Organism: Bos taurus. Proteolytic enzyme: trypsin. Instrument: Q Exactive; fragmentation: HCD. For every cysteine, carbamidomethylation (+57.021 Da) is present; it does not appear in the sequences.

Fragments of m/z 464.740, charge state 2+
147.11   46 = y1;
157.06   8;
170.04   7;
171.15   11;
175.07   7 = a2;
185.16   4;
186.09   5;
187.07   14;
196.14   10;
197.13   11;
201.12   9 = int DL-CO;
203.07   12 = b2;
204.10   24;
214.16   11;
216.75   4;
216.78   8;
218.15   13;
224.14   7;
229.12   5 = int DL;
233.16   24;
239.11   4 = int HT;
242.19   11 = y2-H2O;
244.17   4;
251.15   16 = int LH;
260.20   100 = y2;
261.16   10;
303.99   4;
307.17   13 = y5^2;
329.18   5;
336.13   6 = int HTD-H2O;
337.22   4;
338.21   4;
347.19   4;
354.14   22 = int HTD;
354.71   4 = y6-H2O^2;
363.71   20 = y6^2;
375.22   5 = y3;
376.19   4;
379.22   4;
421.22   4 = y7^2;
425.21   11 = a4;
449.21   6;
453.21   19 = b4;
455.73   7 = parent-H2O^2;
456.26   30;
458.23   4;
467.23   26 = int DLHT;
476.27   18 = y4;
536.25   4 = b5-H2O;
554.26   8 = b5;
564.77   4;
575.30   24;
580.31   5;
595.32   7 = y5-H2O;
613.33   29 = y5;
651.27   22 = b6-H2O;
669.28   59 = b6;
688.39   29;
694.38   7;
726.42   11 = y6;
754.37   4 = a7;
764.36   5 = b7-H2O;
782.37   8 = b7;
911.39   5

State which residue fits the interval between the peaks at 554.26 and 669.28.
Measured gap 115.02 versus residue mass 115.03: a match to aspartate (D).

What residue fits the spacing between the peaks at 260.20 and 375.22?
Delta = 115.02; match: aspartate (D) (residue mass 115.03).

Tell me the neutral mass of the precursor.
Neutral mass: 927.465 Da; formula: (m/z − 1.00728) × 2.

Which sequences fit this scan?
SDLHTDLK
Estimated probability: 0.99
Other contenders: none found

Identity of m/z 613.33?
m/z 613.33, ion y5, the last 5 residues (HTDLK), charge 1+.

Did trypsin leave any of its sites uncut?
No site was missed.